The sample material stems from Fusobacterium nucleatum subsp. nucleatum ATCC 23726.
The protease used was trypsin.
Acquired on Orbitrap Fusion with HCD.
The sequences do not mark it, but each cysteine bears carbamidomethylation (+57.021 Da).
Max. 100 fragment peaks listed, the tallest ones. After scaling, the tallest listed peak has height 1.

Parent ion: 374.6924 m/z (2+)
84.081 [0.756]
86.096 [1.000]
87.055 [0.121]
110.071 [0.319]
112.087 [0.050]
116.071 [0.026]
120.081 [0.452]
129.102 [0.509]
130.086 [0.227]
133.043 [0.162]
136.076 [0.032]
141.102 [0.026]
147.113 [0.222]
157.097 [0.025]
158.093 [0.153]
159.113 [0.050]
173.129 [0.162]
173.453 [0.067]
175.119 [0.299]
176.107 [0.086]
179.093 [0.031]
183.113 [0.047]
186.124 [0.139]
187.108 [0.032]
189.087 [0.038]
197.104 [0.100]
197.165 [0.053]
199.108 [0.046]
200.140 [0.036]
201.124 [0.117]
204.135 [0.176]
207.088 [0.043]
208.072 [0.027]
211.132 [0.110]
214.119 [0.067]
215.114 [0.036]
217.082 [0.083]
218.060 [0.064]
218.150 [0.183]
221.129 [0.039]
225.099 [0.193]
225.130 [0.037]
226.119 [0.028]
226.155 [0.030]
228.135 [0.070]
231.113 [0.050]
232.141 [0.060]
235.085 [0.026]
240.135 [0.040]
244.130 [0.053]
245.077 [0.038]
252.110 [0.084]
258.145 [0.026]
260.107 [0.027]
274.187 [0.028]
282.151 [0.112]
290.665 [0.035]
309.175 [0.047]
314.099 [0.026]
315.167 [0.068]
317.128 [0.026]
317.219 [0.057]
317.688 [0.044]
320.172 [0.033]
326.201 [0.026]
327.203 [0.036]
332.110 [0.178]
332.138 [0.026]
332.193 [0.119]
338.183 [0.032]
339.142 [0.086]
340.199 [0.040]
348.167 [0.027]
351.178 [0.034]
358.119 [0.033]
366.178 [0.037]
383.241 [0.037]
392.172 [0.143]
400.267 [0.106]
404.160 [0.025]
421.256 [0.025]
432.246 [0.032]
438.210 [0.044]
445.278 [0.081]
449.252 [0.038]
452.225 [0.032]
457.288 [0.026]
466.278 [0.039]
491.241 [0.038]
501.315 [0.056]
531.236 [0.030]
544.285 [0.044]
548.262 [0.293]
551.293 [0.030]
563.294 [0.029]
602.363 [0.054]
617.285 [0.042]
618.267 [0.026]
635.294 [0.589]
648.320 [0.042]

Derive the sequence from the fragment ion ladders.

The precursor at m/z 374.6924 with charge 2+ has a neutral mass of 747.370 Da.

y series | from C-terminus | start H2O + H+ (19.018):
y1 175.119: +156.101 = R
y2 232.141: +57.022 = G
y3 392.172: +160.031 = C(+57.02)
y4 491.241: +99.069 = V
y5 548.262: +57.021 = G
y6 635.294: +87.032 = S
MH+ - last y ion: 113.08 = L/I

b-ion ladder, read starting at the N-terminus, from a single proton (1.007):
b2 201.124: +200.117 = possibly L/I + S, or T + V (order not shown)
b3 258.145: +57.021 = G

The peptide that matches is ISGVCGR, with a calculated mass of 747.370 Da. Caveat: nothing in these steps tells L from I.

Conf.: confident, 99%
Ions assigned: 175.119 = y1; 232.141 = y2; 392.172 = y3; 491.241 = y4; 548.262 = y5; 635.294 = y6; 201.124 = b2; 258.145 = b3; 158.093 = y1-NH3; 215.114 = y2-NH3; 531.236 = y5-NH3; 617.285 = y6-H2O; 618.267 = y6-NH3; 183.113 = b2-H2O; 240.135 = b3-H2O; 173.129 = a2; 366.178 = precursor-NH3++; 226.119 = SGV-H2O internal; 244.130 = SGV internal; 317.128 = GVC internal; 404.160 = SGVC internal; 86.096 = Imm-L/I; 112.087 = Imm-R-NH3; 133.043 = Imm-C(cam)